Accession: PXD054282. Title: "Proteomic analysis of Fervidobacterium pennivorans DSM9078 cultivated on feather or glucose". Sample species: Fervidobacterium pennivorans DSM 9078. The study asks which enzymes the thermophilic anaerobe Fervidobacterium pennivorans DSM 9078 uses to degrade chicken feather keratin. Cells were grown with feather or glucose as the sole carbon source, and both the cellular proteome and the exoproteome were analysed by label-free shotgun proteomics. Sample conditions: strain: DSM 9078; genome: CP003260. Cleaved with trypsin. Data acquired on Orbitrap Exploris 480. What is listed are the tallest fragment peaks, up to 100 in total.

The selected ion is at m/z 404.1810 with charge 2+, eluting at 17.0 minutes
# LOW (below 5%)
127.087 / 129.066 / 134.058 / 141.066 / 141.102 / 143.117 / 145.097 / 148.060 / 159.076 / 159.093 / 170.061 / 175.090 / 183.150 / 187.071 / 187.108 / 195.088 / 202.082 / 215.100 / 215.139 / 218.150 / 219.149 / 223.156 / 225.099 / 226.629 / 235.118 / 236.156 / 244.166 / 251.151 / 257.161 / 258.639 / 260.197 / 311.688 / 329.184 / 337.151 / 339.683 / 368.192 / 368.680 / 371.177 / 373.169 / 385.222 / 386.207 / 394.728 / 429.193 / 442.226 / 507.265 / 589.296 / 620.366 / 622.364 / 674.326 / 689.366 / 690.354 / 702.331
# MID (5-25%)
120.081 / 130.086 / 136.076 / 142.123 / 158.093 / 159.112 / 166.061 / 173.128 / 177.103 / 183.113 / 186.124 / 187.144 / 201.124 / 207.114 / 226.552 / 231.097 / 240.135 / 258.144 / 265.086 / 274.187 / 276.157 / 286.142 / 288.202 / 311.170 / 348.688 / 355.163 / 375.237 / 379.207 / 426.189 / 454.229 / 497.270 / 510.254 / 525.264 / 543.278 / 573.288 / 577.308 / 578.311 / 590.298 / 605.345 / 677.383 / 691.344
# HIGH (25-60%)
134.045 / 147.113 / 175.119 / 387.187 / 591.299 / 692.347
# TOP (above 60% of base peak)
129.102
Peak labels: nothing assigned
Sequence: no reliable match
Precursor neutral mass: 806.347 Da